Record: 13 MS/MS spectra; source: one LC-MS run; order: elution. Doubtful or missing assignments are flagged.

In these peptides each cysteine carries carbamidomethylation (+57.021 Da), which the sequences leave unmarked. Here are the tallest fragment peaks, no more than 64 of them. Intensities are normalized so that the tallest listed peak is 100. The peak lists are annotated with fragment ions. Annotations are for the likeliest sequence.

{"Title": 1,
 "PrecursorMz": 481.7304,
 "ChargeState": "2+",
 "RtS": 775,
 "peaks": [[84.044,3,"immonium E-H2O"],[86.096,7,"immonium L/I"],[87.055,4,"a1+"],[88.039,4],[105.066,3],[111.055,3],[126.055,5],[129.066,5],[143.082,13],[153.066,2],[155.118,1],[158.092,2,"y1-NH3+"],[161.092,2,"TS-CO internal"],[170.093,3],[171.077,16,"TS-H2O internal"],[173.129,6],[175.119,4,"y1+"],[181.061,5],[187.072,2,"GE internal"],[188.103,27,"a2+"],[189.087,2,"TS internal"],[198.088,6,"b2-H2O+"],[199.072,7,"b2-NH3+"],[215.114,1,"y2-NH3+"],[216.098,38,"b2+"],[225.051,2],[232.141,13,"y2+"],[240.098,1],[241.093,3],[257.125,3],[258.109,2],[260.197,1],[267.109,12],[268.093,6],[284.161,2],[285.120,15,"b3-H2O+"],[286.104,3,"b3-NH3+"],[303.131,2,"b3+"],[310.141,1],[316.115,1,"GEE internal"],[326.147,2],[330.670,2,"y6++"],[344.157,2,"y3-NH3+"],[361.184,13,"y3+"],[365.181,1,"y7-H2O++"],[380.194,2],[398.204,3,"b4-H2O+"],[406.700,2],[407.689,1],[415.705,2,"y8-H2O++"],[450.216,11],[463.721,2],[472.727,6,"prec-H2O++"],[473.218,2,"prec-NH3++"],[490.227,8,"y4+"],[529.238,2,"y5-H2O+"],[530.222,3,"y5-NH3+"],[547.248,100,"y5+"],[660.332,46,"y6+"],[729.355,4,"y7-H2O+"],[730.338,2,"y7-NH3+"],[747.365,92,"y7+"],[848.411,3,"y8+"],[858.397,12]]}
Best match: NTSIGEEGR
Est. probability: 99%
Molecular formula: C37H63N13O17
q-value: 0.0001
Protein match: Thylakoid lumenal 17.4 kDa protein (KIW84_052352, A0A9D4WPU8)
Order not fixed by the main ion series: none

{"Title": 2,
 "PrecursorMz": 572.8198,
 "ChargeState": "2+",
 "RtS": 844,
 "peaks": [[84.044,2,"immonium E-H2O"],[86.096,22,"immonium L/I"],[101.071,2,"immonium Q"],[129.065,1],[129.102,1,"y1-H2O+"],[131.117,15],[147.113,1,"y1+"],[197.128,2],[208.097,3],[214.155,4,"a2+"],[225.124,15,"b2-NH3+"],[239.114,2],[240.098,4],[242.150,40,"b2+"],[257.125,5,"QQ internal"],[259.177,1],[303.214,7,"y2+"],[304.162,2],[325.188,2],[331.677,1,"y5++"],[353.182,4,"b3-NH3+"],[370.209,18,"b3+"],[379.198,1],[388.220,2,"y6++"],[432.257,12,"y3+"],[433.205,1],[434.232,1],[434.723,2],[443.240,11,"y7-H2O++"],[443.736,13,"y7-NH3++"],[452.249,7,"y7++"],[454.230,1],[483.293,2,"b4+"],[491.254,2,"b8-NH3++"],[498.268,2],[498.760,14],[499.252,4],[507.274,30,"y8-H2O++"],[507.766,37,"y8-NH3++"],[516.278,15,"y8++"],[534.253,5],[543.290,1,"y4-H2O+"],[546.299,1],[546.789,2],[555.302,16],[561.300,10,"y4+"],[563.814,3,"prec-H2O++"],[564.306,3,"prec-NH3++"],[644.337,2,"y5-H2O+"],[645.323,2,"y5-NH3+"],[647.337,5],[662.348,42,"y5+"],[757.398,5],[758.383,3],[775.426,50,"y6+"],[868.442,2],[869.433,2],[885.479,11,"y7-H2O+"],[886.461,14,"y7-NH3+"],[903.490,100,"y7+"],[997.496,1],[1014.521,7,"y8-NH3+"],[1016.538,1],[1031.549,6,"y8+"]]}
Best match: IQQLTEERK
Est. probability: 99%
Molecular formula: C48H85N15O17
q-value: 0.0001
Protein match: Uncharacterized protein (KIW84_030090, A0A9D5AYX4)
Order not fixed by the main ion series: none

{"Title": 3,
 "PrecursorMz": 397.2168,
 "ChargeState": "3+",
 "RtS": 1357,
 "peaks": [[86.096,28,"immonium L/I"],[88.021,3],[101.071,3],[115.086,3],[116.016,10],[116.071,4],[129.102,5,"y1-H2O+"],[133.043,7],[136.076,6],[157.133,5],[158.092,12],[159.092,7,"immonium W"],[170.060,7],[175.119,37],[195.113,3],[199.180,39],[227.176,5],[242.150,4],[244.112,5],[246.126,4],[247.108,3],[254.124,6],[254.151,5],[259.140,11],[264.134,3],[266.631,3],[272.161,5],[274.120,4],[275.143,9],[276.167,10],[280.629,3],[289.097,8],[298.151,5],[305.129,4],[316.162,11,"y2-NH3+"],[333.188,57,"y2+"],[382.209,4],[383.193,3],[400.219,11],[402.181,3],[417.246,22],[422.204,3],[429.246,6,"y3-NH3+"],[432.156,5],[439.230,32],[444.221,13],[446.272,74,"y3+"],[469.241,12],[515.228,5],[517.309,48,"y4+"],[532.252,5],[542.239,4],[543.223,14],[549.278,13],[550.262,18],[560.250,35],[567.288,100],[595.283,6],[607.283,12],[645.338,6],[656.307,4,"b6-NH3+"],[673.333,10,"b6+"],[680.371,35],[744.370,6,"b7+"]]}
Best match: KNPADFALWK
Est. probability: 70%

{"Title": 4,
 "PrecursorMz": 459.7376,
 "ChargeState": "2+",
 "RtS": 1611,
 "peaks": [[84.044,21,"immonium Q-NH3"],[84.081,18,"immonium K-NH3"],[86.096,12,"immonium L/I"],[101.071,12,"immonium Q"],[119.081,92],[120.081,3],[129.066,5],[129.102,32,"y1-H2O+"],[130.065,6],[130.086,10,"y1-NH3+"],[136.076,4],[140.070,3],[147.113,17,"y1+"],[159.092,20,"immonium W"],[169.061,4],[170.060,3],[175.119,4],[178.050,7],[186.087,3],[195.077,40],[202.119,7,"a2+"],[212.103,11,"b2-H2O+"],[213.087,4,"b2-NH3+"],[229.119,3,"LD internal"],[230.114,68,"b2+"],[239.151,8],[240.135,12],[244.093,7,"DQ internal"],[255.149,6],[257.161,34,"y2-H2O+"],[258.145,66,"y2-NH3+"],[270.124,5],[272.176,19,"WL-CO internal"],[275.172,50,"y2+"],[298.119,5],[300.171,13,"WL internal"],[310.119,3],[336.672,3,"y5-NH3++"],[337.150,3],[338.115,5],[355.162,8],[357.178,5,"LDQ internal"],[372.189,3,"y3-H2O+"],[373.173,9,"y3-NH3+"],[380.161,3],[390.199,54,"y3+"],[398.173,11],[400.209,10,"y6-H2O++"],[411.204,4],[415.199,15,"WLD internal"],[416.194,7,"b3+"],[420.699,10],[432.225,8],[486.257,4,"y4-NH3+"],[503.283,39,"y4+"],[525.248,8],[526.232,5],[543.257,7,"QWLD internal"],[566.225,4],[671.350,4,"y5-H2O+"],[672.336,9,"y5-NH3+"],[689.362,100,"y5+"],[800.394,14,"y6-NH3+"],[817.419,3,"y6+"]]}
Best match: TQWLDQK
Est. probability: 99%
Molecular formula: C41H63N11O13
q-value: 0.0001
Protein match: Peptidyl-prolyl cis-trans isomerase (KIW84_066604, A0A9D5ABT5)
Order not fixed by the main ion series: none

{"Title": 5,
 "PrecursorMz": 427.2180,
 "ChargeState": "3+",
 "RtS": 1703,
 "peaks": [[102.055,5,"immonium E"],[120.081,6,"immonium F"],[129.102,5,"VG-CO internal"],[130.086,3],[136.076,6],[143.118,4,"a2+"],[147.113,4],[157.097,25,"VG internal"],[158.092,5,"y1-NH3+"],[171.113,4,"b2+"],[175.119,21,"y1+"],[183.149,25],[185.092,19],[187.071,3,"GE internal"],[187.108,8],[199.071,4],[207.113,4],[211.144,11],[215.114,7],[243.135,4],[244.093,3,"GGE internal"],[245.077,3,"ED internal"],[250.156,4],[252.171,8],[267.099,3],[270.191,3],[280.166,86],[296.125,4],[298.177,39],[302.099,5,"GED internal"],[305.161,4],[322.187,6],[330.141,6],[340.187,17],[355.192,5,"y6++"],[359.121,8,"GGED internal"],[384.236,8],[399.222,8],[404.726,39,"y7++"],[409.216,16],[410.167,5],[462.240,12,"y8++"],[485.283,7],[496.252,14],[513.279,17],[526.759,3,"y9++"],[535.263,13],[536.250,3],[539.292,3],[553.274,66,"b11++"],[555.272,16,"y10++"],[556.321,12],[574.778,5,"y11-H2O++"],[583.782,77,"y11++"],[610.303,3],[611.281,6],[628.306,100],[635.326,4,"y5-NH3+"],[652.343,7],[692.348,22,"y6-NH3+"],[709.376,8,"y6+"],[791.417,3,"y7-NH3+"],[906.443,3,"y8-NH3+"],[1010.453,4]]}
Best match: LGGEDVGSSFRR
Est. probability: 98%
Molecular formula: C53H86N18O19
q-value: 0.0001
Protein match: Protein LOW PSII ACCUMULATION 1 (KIW84_030999, A0A9D5B016)
Order not fixed by the main ion series: G7-R11

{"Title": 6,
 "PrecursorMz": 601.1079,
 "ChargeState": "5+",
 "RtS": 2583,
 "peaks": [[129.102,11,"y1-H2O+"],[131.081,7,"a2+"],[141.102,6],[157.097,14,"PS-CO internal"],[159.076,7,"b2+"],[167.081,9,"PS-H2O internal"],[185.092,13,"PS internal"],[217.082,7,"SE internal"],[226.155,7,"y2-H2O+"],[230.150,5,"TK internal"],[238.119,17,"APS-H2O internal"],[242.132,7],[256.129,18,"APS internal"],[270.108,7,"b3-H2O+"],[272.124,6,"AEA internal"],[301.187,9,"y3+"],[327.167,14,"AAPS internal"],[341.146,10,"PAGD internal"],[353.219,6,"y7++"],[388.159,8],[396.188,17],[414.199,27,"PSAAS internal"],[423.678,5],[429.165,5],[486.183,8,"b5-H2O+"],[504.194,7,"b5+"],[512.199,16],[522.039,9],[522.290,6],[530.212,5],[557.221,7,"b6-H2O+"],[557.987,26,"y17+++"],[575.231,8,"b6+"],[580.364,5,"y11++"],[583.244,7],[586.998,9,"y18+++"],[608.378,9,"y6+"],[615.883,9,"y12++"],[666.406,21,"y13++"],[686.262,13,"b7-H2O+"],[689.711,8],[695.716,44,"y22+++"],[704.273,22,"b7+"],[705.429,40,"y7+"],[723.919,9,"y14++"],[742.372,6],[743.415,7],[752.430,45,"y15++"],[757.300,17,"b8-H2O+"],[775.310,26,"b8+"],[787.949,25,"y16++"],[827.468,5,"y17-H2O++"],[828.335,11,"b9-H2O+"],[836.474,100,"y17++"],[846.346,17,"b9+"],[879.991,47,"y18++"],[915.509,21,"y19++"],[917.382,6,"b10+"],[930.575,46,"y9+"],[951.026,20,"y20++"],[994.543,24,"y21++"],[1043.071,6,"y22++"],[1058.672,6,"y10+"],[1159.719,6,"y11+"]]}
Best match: ASEDTAEAAAPSAASPAGDTATKPKPPPIGPK
Est. probability: 99%
Molecular formula: C129H209N35O47
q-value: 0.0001
Protein match: Uncharacterized protein (KIW84_061780, A0A9D4W584)
Order not fixed by the main ion series: A1-S2, E3-T5, P24-K25, P27-I29, G30-K32

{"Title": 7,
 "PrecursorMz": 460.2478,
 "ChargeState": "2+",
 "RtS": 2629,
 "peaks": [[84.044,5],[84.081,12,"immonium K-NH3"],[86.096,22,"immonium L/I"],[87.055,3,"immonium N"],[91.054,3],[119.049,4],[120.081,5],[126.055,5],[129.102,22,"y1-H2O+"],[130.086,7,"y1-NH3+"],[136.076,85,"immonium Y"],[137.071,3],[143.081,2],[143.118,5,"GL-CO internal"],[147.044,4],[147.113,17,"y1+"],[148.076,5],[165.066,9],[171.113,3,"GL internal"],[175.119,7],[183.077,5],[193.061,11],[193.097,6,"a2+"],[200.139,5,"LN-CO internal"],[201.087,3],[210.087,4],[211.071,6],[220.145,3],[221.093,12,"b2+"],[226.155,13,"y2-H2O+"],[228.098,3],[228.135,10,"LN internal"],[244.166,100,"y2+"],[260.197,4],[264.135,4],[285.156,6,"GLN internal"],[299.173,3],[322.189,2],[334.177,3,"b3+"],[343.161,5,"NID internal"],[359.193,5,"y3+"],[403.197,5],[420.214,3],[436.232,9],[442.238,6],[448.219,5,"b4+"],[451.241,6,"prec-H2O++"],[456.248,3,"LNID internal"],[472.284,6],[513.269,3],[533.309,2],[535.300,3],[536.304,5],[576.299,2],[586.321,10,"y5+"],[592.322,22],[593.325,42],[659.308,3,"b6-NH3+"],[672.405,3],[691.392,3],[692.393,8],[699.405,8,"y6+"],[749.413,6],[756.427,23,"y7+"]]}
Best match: YGLNIDPK
Est. probability: 99%
Molecular formula: C42H66N10O13
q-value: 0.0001
Protein match: Uncharacterized protein (KIW84_074231, A0A9D4VT82)
Order not fixed by the main ion series: none

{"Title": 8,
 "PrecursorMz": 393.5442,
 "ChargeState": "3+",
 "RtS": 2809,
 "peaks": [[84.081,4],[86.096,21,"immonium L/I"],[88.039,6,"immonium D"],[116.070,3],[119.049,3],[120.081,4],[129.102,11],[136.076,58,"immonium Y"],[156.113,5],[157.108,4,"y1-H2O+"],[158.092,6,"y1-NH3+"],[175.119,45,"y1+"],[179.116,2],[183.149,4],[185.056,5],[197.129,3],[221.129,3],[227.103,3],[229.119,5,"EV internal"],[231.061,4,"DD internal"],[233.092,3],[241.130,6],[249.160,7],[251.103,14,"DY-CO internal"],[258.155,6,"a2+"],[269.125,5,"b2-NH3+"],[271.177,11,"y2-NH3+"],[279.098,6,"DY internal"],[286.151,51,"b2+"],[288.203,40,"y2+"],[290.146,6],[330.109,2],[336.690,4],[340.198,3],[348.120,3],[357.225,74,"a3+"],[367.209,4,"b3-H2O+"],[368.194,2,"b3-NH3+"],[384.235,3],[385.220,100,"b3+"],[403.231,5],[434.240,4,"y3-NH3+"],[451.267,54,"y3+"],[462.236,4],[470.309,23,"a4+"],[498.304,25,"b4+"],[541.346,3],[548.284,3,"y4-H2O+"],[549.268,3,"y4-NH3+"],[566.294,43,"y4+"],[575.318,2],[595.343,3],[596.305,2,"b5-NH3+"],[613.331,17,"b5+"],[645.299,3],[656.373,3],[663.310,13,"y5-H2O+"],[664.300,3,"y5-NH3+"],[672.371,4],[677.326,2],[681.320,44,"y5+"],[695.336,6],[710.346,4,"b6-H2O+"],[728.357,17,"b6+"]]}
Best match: REVLDDYLR
Est. probability: 99%
Molecular formula: C51H83N15O17
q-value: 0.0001
Protein match: Geranylgeranyl diphosphate reductase, chloroplastic (KIW84_041657, A0A9D4XD85)
Order not fixed by the main ion series: R1-E2

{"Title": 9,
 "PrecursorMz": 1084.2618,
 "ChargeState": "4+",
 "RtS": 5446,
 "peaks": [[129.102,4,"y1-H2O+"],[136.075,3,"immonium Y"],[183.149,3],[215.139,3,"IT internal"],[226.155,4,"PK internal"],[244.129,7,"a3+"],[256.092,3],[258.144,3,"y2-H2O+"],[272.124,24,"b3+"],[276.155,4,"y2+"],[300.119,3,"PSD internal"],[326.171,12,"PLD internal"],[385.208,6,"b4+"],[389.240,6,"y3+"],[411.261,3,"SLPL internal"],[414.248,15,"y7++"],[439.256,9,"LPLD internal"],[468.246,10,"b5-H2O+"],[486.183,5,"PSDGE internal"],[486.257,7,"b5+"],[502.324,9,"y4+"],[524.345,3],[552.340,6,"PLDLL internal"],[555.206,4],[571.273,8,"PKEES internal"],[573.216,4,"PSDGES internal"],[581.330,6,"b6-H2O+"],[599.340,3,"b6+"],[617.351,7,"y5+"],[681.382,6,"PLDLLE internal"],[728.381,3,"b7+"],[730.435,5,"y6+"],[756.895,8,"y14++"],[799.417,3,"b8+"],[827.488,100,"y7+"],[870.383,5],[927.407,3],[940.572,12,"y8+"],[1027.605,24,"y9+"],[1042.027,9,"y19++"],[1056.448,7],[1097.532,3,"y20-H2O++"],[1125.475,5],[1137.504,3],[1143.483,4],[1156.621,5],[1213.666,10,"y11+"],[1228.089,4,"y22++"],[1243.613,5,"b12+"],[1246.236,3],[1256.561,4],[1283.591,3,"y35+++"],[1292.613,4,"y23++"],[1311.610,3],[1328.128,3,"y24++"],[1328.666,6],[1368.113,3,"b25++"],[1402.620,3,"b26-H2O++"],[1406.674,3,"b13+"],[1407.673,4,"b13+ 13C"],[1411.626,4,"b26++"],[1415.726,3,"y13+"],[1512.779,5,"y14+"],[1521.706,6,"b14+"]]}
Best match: DGVITLEADKNSYDGTAENEEPKEESPSDGESLPLDLLEK
Est. probability: 99%
Molecular formula: C183H289N45O76
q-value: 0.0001
Protein match: Cyanobacterial aminoacyl-tRNA synthetase CAAD domain-containing protein (KIW84_023003, A0A9D4YDW2)
Order not fixed by the main ion series: D1-V3, D9-S12, G15-T16, N19-E21, P22-E25, S28-D29, G30-E31, E39-K40

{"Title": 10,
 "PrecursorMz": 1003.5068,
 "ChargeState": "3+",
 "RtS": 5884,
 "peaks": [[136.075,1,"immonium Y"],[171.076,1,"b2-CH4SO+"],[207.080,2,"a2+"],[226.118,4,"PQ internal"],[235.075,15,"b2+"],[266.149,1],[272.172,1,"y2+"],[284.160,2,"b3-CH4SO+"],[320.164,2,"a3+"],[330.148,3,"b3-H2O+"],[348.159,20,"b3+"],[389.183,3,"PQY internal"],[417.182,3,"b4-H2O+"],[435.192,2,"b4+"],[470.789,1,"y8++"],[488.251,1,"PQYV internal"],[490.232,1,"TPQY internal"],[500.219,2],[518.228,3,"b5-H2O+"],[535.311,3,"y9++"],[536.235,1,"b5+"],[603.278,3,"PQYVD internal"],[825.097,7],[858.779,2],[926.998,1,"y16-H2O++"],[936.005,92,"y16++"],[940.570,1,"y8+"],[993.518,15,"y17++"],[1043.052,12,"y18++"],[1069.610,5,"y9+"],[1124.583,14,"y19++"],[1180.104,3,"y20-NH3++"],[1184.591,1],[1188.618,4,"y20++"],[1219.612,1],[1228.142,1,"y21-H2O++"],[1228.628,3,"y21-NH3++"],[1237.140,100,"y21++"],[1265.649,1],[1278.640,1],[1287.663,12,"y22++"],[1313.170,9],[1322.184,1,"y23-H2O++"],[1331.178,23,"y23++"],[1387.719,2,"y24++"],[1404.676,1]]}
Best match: M[Oxidation]SLSTPQYVDPYALLEDERISQIAPR
Est. probability: 90%
Molecular formula: C132H210N34O44S
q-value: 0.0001
Protein match: Tubulin alpha-6 chain (KIW84_065747, A0A9D4WHQ0)
Order not fixed by the main ion series: M1-S2, P11-D17, R19-A24, P25-R26

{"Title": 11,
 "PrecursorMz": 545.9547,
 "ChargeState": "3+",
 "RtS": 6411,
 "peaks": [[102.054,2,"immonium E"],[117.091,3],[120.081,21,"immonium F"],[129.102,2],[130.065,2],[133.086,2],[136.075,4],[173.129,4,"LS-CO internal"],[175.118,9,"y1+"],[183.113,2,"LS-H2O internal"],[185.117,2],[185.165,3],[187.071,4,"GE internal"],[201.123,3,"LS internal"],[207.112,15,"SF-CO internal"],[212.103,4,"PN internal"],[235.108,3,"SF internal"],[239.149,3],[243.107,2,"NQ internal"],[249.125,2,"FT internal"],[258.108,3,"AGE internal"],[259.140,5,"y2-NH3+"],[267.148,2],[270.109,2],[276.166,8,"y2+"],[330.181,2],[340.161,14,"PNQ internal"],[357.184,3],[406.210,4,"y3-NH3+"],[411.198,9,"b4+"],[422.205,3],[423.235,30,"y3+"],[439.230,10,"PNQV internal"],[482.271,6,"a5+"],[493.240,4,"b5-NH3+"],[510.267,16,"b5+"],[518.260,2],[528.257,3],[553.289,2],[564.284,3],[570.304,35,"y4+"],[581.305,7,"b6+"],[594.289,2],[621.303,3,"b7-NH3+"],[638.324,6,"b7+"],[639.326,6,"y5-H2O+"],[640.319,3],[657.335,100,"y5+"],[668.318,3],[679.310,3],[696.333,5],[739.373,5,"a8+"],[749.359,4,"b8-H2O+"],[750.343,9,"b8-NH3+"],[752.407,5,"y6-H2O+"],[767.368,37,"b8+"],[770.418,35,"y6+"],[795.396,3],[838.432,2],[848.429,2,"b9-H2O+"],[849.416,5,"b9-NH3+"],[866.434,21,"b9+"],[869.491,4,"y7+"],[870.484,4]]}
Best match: APNQVAGEVLSFFTR
Est. probability: 99%
Molecular formula: C74H114N20O22
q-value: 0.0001
Protein match: Protein COFACTOR ASSEMBLY OF COMPLEX C SUBUNIT B ccb1 (KIW84_033119, A0A9D4Y0G2)
Order not fixed by the main ion series: A1-Q4

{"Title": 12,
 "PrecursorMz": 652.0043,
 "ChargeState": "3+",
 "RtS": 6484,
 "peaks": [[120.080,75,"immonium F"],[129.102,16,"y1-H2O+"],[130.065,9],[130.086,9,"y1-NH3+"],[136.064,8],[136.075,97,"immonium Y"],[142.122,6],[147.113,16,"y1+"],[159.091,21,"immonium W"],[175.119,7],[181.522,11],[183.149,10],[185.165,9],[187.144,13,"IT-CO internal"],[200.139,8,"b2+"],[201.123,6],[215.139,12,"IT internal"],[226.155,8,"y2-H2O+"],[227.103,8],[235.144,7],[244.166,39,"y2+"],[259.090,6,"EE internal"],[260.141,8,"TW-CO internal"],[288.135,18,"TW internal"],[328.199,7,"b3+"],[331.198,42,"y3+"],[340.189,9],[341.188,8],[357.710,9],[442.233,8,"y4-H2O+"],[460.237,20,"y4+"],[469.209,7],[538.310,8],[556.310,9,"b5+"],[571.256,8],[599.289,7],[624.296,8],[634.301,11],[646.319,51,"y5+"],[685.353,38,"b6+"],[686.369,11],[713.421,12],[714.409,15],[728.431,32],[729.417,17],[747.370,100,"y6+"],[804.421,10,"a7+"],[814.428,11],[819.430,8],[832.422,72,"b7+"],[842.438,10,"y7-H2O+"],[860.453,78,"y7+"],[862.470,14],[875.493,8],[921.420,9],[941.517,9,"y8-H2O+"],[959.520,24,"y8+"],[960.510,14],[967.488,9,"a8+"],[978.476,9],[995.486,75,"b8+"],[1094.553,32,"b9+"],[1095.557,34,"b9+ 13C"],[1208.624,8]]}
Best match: KAQVEEFYVITWESPK
Est. probability: 99%
Molecular formula: C92H136N20O27
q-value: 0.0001
Protein match: Photosystem I reaction center subunit II, chloroplastic (KIW84_046436, A0A9D4XR09)
Order not fixed by the main ion series: K1-A2, V4-E5

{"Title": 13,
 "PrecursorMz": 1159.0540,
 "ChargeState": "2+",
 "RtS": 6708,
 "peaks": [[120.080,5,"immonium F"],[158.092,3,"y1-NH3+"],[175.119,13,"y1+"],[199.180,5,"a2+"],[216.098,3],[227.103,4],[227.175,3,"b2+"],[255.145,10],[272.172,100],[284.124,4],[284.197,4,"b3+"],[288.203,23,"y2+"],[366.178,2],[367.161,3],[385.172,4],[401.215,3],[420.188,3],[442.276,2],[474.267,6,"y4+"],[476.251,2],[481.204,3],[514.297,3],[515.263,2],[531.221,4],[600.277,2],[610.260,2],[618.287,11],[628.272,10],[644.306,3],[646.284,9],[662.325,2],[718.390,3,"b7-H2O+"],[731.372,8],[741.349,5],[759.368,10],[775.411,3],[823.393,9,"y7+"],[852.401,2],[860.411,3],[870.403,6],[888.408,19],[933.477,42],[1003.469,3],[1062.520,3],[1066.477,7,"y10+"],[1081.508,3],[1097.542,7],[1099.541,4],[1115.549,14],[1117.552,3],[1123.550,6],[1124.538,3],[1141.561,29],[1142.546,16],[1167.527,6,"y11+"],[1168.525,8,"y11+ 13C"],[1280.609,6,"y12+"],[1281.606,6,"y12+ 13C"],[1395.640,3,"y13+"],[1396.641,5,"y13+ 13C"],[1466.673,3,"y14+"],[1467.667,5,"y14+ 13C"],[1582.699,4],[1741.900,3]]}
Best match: LLGASFFDADLTGADFSDADLR
Est. probability: 99%
Molecular formula: C103H153N25O36
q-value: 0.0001
Protein match: Thylakoid lumenal 15 kDa protein 1, chloroplastic (KIW84_053625, A0A9D4WT81)
Order not fixed by the main ion series: A4-D8, G13-D15, F16-D18, A19-D20

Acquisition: The sample was obtained from Lathyrus oleraceus. Sample details: material: chloroplast membrane fraction; extract: sucrose gradient membrane fraction, in-gel tryptic digest. The protease used was trypsin. The peptides were measured on Orbitrap Eclipse.